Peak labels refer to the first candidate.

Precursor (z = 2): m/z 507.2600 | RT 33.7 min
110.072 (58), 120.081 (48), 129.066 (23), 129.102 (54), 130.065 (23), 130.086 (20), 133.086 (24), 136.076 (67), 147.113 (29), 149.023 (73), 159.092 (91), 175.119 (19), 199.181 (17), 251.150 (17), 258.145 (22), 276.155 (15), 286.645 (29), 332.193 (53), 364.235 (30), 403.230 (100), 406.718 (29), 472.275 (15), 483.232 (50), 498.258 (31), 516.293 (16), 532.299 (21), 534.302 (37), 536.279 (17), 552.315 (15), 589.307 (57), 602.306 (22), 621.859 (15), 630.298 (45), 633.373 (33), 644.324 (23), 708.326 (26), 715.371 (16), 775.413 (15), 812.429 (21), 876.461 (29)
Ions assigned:
147.113: y1
332.193: y3
403.230: y4
589.307: y5
775.413: y7
876.461: y8
129.102: y1-H2O
130.086: y1-NH3
258.145: y2-NH3
286.645: y5-NH3++
498.258: prec-H2O++
110.072: immonium H
159.092: immonium W
Suggested sequence: HTSVWAGQK
Est. probability: 99%
Lower-ranked matches: none
Bonds covered: 6 of 8
From protein: Pre-mRNA-processing-splicing factor 8 (PRPF8, Q6P2Q9)
Position in protein: 1823-1831
Organism: Homo sapiens
Neutral mass: 1012.505 Da
Residues the ladder does not order: S3-V4, G7-Q8

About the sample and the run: The analysed material came from Homo sapiens. Fragmentation mode: HCD.